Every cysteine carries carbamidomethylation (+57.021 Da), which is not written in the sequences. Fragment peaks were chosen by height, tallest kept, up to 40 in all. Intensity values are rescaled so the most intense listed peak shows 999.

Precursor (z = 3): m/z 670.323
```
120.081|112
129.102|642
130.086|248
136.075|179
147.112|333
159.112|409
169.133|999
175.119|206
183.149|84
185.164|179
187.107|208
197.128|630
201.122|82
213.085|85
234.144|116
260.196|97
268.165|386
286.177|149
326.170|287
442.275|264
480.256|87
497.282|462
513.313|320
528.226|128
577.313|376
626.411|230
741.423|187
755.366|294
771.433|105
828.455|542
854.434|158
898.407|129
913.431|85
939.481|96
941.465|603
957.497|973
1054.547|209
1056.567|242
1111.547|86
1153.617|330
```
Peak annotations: y1 = 147.112, y2 = 260.196, b8 = 898.407, y1-18 = 129.102, y1-17 = 130.086
Suggested sequence: KMN[Deamidated]GTLDHPDQPDLDAIK
Confidence: tentative
Measured neutral mass: 2007.947 Da

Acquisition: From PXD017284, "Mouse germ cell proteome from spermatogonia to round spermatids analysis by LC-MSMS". The sample under study is from Mus musculus. The sample: material: male germ cells; fraction: fraction 1. The proteins underwent trypsin digestion. Spectra were acquired by HCD fragmentation; the instrument was Q Exactive HF.